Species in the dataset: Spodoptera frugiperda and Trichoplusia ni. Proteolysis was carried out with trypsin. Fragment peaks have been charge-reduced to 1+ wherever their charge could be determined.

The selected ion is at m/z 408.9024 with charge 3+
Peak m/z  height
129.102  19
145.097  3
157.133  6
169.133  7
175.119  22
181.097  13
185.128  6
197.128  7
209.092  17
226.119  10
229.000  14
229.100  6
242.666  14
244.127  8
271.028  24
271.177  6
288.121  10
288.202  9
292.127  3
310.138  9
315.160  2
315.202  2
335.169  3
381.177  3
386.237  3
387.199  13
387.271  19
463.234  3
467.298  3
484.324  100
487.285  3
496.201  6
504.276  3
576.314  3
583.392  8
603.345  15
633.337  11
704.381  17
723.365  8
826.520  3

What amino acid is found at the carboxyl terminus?
R, that is, arginine.

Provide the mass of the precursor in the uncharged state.
From (m/z − 1.00728) × 3 we get 1223.685 Da.

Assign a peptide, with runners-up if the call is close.
EPTADKVPVLR - 99%

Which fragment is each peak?
175.119 → y1 +R
288.202 → y2 +L
387.271 → y3 +V
484.324 → y4 +P
242.666 → y4²⁺
583.392 → y5 +V
826.520 → y7 +DK
271.177 → y2-NH3
467.298 → y4-NH3
209.092 → b2-H2O
310.138 → b3-H2O
381.177 → b4-H2O
496.201 → b5-H2O
723.365 → b7-H2O
169.133 → int(VP-CO)
197.128 → int(VP)
244.127 → int(DK)
288.121 → int(TAD)

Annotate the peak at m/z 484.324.
At m/z 484.324 the ion is y4, which denotes the last 4 residues (PVLR), charge 1+.

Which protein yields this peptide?
SFRICE_018313 (SFRICE_018313, A0A2H1WZU7, Spodoptera frugiperda), residues 78 to 88 (shared; other genes: 1).